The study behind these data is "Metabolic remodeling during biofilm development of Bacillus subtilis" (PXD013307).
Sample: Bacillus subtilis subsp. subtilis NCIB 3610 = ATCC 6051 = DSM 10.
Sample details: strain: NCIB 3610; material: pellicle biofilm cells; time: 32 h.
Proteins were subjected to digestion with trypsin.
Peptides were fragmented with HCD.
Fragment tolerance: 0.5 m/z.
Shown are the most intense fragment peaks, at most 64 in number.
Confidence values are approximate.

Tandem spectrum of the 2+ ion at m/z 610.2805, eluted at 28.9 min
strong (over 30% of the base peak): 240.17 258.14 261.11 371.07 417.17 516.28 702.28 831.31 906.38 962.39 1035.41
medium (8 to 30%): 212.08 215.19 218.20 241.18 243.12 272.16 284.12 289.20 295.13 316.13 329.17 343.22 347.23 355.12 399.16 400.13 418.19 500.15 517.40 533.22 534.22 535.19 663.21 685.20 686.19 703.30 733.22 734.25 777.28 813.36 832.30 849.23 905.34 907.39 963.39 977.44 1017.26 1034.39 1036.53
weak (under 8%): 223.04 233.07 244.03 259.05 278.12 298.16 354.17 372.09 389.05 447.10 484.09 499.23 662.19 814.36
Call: EQMEWVQNR
Match confidence: very strong
Modifications: none | Formula: C51H78N16O17S | Monoisotopic mass: 1218.5452 Da | Precursor error: +1.1 ppm | Matched intensity: 51% | Bond coverage: 6 of 8 | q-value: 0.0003 | Stretches of unproven order: E1-Q2, N8-R9
Interpreted peaks: 258.14 b2 | 289.20 y2 | 371.07 b3-H2O | 389.05 b3 | 399.16 y3-H2O | 400.13 y3-NH3 | 417.17 y3 | 418.19 y3 isotope | 499.23 y4-NH3 | 500.15 b4-H2O | 516.28 y4 | 517.40 y4 isotope | 686.19 b5-H2O | 702.28 y5 | 703.30 y5 isotope | 813.36 y6-H2O | 831.31 y6 | 832.30 y6 isotope | 962.39 y7 | 963.39 y7 isotope